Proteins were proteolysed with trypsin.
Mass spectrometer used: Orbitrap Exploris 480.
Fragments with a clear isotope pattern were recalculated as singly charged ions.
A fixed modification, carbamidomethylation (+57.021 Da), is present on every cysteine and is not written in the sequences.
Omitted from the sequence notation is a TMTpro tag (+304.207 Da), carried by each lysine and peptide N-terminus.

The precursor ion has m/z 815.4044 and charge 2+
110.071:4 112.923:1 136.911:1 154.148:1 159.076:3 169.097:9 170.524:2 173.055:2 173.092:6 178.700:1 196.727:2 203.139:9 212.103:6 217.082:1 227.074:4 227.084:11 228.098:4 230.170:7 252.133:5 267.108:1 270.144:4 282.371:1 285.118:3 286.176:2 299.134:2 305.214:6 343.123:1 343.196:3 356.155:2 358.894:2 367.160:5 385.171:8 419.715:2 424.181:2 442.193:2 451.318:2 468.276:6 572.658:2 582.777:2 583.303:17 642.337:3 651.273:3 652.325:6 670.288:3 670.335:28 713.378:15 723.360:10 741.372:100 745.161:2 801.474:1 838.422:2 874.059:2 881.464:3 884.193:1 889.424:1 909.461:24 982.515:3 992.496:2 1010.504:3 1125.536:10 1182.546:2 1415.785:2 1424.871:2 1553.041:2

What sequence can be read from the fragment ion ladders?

Precursor m/z 815.4044 at 2+ works out to 1628.794 Da neutral mass.

From the N-terminus, the b series, with one proton (1.007) as its origin:
b1 468.276: +467.269 = Y with the terminal +304.21
b2 583.303: +115.027 = D
b3 670.335: +87.032 = S
b4 741.372: +71.037 = A
b5 838.422: +97.050 = P
b6 909.461: +71.039 = A
b7 1010.504: +101.043 = T
b8 1125.536: +115.032 = D
b9 1182.546: +57.010 = G
Between the last b ion and the whole peptide (MH+ - H2O): 429.24 = a stretch that the mass alone does not identify

Result: YDSAPATDG[429.24], incomplete where a mass is shown.

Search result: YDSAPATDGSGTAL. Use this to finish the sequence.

429.24: SGTAL, 429.222 by calculation
Total: 1628.785 Da calculated, 1628.794 Da from the precursor.

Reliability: 99%
Assigned peaks: 741.372: b4, 670.335: b3, 909.461: b6, 583.303: b2, 713.378: a4, 723.360: b4-H2O, 1125.536: b8, 169.097: int AP, 203.139: y2, 385.171: int PATD, 652.325: b3-H2O, 173.092: int AT, 468.276: b1, 305.214: tag ion, 252.133: int PAT-H2O, 270.144: int PAT, 881.464: a6, 159.076: int SA, 343.196: y4-H2O, 642.337: a3, 982.515: a7, 1010.504: b7, 992.496: b7-H2O, 838.422: b5, 173.055: int DG, 442.193: int PATDG, 286.176: y3-H2O, 1182.546: b9, 217.082: int TD, 889.424: y10